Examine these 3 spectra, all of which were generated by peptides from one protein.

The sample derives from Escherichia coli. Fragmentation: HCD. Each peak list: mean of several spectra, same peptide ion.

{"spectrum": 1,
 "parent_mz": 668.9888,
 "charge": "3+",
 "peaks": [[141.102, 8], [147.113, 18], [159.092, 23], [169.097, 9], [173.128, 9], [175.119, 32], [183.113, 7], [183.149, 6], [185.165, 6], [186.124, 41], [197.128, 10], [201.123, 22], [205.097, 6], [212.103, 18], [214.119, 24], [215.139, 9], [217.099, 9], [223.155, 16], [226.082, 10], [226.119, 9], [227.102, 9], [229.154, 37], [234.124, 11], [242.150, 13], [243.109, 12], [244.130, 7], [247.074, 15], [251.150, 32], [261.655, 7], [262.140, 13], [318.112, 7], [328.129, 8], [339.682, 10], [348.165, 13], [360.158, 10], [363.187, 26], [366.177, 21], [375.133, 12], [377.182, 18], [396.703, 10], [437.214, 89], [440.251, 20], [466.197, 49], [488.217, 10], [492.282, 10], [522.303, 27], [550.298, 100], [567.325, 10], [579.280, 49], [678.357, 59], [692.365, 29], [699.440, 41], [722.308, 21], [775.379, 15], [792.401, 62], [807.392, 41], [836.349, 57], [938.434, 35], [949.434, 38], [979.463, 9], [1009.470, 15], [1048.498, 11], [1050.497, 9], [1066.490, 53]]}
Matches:
* HLDAIQNFGAMDILCTDK | 99%
Peak annotations: y1 at 147.113, internal FG at 205.097, internal LC at 217.099, a2 at 223.155, internal IQ at 242.150, internal QN at 243.109, y2-H2O at 244.130, internal MD at 247.074, b2 at 251.150, y2 at 262.140, internal AMD at 318.112, b6++ at 339.682, b3-H2O at 348.165, internal MDI at 360.158, y3 at 363.187, b3 at 366.177, internal GAMD at 375.133, b7++ at 396.703, b4 at 437.214, y4 at 466.197, a5 at 522.303, b5 at 550.298, y5 at 579.280, b6 at 678.357, y6 at 692.365, b7-NH3 at 775.379, b7 at 792.401, y7 at 807.392, y8 at 938.434, b9-NH3 at 979.463, y9 at 1009.470, b10-NH3 at 1050.497, y10 at 1066.490

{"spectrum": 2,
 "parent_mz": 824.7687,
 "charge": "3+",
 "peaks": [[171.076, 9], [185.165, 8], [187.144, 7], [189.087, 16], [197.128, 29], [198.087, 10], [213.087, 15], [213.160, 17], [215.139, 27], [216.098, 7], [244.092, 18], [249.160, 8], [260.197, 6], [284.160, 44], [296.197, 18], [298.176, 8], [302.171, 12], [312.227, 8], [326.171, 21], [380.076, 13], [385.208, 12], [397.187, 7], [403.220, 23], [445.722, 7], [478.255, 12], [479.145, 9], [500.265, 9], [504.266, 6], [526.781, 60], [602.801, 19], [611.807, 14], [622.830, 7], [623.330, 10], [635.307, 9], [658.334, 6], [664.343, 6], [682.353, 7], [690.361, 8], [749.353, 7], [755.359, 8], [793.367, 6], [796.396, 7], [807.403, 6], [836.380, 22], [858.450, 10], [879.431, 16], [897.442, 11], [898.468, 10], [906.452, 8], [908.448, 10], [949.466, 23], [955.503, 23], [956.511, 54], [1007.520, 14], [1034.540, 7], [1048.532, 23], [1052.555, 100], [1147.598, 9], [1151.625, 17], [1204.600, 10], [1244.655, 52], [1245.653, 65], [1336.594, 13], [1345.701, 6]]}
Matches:
* DPLPGAQQTVNTVVPPSLSAHCLK | 99%
Peak annotations: b2 at 213.087, y2 at 260.197, internal VVP at 296.197, a3 at 298.176, b3 at 326.171, internal PSLS at 385.208, y9++ at 478.255, y4 at 500.265, y10++ at 526.781, y6 at 658.334, b8 at 807.403, y8 at 858.450, b9 at 908.448, y9 at 955.503, b10 at 1007.520, y10-H2O at 1034.540, y10 at 1052.555, y11 at 1151.625, b12-H2O at 1204.600

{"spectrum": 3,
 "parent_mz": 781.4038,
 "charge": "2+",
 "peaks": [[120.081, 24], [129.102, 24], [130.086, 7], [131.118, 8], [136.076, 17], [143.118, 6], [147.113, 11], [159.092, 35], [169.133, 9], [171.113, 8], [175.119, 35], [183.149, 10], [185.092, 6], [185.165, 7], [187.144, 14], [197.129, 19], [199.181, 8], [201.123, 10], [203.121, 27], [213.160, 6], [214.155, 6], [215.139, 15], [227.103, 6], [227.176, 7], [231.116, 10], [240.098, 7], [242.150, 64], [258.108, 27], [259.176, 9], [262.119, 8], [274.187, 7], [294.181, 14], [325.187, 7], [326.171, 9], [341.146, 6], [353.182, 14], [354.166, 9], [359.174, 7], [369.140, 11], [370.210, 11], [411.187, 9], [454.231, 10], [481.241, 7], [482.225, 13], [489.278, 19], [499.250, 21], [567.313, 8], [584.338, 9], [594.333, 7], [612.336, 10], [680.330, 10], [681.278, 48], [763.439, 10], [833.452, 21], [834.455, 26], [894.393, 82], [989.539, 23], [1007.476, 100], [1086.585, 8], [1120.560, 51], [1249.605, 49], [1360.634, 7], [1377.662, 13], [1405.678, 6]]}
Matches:
* GALQEILNVC[Dioxidation]SQVR | 99%
Peak annotations: y1 at 175.119, a3 at 214.155, b3 at 242.150, y2 at 274.187, b4-NH3 at 353.182, b4 at 370.210, b5-H2O at 481.241, b5-NH3 at 482.225, y4 at 489.278, b5 at 499.250, a6 at 584.338, b6 at 612.336

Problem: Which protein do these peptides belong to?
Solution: Magnesium-transporting ATPase, P-type 1 (mgtA, P0ABB8).

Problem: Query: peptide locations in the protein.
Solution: DPLPGAQQTVNTVVPPSLSAHCLK (21-44), HLDAIQNFGAMDILCTDK (357-374), GALQEILNVCSQVR (469-482).

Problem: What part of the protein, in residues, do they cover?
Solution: Out of 898 residues, 56; that is 6%.